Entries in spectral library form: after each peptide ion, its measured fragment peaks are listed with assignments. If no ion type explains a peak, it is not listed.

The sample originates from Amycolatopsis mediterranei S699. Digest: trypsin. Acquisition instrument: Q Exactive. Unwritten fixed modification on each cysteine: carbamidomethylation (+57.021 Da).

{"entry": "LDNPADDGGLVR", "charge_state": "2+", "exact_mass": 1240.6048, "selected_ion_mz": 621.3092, "peakList": [[1128.5333, 5, "y11"], [1013.5068, 7, "y10"], [899.4588, 100, "y9"], [802.4034, 32, "y8"], [731.3624, 44, "y7"], [616.3392, 18, "y6"], [501.3145, 46, "y5"], [450.2313, 55, "y9++"], [343.1602, 16, "b3"], [274.1856, 8, "y2"], [229.1180, 31, "b2"], [201.1224, 10, "a2"], [175.1183, 25, "y1"], [87.0558, 29, "immonium N"], [86.0968, 66, "immonium L/I"]]}
Estimated confidence: near certain, 99%

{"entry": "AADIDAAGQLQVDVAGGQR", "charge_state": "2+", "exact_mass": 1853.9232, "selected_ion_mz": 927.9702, "peakList": [[1298.6719, 24, "y13"], [1227.6282, 100, "y12"], [1042.5590, 28, "y10"], [801.4148, 18, "y8"], [702.3464, 27, "y7"], [628.2987, 18, "b7"], [587.3239, 19, "y6"], [488.2565, 20, "y5"], [417.2174, 25, "y4"], [258.1075, 59, "b3"]]}
Estimated confidence: near certain, 99%

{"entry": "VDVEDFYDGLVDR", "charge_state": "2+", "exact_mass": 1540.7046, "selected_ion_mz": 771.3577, "peakList": [[1228.5341, 60, "y10"], [1099.5062, 93, "y9"], [984.4659, 62, "y8"], [837.4068, 100, "y7"], [674.3426, 54, "y6"], [559.3151, 87, "y5"], [459.1717, 12, "internal DVED"], [443.2157, 12, "b4"], [389.2149, 16, "y3"], [344.1427, 25, "internal DVE"], [314.1685, 42, "b3"], [290.1465, 14, "y2"], [215.1023, 98, "b2"], [187.1068, 41, "a2"], [175.1183, 56, "y1"]]}
Estimated confidence: near certain, 99%

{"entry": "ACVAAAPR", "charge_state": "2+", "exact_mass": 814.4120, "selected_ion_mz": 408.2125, "peakList": [[584.3490, 76, "y6"], [485.2810, 86, "y5"], [414.2449, 25, "y4"], [343.2080, 10, "y3"], [331.1420, 10, "b3"], [272.1718, 11, "y2"], [255.1440, 17, "y2-NH3"], [240.1337, 18, "internal AAP"], [232.0745, 58, "b2"], [204.0792, 16, "a2"], [175.1194, 18, "y1"], [171.1122, 4, "internal VA"], [169.0964, 3, "internal AP"], [143.1178, 7, "internal VA-CO"], [133.0427, 3, "immonium C(cam)"], [112.0865, 3, "immonium R-NH3"], [72.0812, 100, "immonium V"], [70.0656, 42, "immonium P"]]}
Estimated confidence: near certain, 99%